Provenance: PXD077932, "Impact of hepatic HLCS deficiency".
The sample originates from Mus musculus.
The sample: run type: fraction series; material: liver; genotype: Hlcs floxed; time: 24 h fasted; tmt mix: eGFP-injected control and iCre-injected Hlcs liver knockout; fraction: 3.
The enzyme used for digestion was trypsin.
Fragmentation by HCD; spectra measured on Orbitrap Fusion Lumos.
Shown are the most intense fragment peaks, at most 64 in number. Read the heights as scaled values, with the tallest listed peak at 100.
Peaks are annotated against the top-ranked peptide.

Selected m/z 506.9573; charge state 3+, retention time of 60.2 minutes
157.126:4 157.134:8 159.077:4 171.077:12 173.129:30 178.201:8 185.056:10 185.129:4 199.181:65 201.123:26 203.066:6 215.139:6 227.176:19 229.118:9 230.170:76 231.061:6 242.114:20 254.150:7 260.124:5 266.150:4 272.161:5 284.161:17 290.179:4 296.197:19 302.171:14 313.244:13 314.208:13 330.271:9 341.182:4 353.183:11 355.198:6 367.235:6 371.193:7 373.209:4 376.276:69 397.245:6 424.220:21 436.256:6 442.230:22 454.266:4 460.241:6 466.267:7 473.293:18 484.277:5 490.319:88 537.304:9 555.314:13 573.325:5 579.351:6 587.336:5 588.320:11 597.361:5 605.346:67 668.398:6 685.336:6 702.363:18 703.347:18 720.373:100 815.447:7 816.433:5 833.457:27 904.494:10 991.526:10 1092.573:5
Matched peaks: internal-AL-CO (157.134) | internal-SA (159.077) | internal-IS-CO (173.129) | internal-AL (185.129) | a2 (199.181) | internal-IS (201.123) | internal-DD-CO (203.066) | internal-LT (215.139) | b2 (227.176) | internal-LD (229.118) | cleaved tag (230.170) | internal-DD (231.061) | internal-TSA-H2O (242.114) | internal-SAL-H2O (254.150) | internal-TSA (260.124) | internal-SAL (272.161) | internal-SLT-H2O (284.161) | b3-H2O (296.197) | internal-SLT (302.171) | b3 (314.208) | internal-LTSA (373.209) | y1 (376.276) | y2-NH3 (473.293) | y2 (490.319) | y3-H2O (587.336) | y3-NH3 (588.320) | b6-H2O (597.361) | y3 (605.346) | b7-H2O (668.398) | y4-H2O (702.363) | y4-NH3 (703.347) | y4 (720.373) | y5-H2O (815.447) | y5-NH3 (816.433) | y5 (833.457) | y6 (904.494) | y7 (991.526) | y8 (1092.573)
Best candidate: LISLTSALDDNK[+229.1629] (confidence 99%)
Chemical formula: C63[13C]4H116N15[15N]O23 | Theoretical neutral mass: 1517.8504 Da | Intensity explained: 80% | From protein: Mitochondrial proton/calcium exchanger protein (Letm1, Q9Z2I0) | Protein positions: 667-678 | Protein's organism: Mus musculus | Observed mass: 1517.850 Da | Residues the ladder does not order: none